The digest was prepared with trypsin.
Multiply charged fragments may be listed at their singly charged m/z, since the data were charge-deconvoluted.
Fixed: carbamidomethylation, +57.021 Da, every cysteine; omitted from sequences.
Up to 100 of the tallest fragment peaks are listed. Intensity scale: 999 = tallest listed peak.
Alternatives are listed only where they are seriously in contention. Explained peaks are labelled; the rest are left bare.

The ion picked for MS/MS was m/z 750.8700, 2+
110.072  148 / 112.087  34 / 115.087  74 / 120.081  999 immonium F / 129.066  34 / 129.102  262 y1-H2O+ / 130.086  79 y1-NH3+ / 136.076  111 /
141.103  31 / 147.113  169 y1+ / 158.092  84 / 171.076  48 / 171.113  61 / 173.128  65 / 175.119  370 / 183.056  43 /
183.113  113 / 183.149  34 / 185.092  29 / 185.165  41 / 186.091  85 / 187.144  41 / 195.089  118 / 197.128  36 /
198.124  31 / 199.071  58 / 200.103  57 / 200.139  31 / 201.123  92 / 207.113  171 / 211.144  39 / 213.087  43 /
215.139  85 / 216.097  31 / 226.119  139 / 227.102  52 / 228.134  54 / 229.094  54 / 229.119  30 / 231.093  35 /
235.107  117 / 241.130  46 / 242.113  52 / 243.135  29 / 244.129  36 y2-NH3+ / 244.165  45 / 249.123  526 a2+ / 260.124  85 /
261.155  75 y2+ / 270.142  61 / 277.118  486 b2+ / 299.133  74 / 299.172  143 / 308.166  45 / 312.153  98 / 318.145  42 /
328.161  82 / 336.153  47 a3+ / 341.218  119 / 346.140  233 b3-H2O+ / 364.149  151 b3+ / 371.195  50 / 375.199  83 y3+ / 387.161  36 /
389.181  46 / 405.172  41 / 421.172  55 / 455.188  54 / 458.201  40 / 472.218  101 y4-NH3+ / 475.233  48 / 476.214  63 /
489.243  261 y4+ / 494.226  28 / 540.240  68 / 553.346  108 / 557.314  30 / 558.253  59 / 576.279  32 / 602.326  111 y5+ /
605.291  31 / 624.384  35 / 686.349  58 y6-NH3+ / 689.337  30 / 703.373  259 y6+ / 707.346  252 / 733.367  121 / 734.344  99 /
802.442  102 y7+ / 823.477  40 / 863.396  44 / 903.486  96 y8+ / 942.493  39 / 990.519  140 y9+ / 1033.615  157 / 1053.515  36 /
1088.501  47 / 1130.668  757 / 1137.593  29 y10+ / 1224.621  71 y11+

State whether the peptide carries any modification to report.
None to report.

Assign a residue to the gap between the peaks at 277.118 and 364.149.
Delta = 87.031; match: serine (S) (residue mass 87.032).

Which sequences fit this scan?
FESFSTVTINNNK (99%)

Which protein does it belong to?
SFRICE_003939 (SFRICE_003939, A0A2H1VE35, Spodoptera frugiperda), residues 1267 to 1279.

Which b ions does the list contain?
b2 and b3.

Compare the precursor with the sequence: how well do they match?
A theoretical m/z of 750.8701 puts the error at -0.1 ppm.

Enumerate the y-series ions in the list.
y1, y2, y3, y4, y5, y6, y7, y8, y9, y10 and y11.